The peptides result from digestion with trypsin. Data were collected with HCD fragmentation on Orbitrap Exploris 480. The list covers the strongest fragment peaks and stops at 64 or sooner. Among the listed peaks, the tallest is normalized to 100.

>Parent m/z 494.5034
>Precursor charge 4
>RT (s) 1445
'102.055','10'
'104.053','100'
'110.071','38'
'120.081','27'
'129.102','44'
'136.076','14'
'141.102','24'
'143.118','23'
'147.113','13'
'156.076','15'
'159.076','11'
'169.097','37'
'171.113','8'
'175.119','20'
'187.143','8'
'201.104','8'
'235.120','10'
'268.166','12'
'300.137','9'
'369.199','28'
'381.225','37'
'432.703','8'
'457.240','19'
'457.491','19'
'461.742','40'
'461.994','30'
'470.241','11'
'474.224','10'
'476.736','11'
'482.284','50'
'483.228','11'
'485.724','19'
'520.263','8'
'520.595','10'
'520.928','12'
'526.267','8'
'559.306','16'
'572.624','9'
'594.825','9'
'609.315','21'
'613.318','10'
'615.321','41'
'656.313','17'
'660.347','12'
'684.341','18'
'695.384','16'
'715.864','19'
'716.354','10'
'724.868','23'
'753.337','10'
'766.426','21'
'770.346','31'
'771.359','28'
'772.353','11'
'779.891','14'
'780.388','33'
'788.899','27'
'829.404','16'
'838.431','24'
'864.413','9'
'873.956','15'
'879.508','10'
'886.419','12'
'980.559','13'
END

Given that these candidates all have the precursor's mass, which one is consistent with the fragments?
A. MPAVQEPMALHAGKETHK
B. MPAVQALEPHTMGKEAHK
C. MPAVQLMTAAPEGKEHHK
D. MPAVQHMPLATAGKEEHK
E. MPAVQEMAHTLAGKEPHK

Best fit: E

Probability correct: 99%
Peak annotations: 102.055 (imm E), 104.053 (imm M), 110.071 (imm H), 129.102 (y1-H2O), 141.102 (PA-CO internal), 143.118 (AV-CO internal), 147.113 (y1), 169.097 (PA internal), 171.113 (AV internal), 201.104 (a2), 235.120 (PH internal), 268.166 (PAV internal), 300.137 (b3), 381.225 (y3), 461.742 (y17⁴⁺), 461.994 (y17⁴⁺ M+1), 526.267 (y14³⁺), 559.306 (y10²⁺), 594.825 (y11²⁺), 615.321 (y17³⁺), 656.313 (b6), 660.347 (y12²⁺), 695.384 (y6), 715.864 (y13-H2O²⁺), 716.354 (y13-NH3²⁺), 724.868 (y13²⁺), 766.426 (y7), 779.891 (y14-H2O²⁺), 780.388 (y14-NH3²⁺), 788.899 (y14²⁺), 838.431 (y15²⁺), 873.956 (y16²⁺), 879.508 (y8), 980.559 (y9)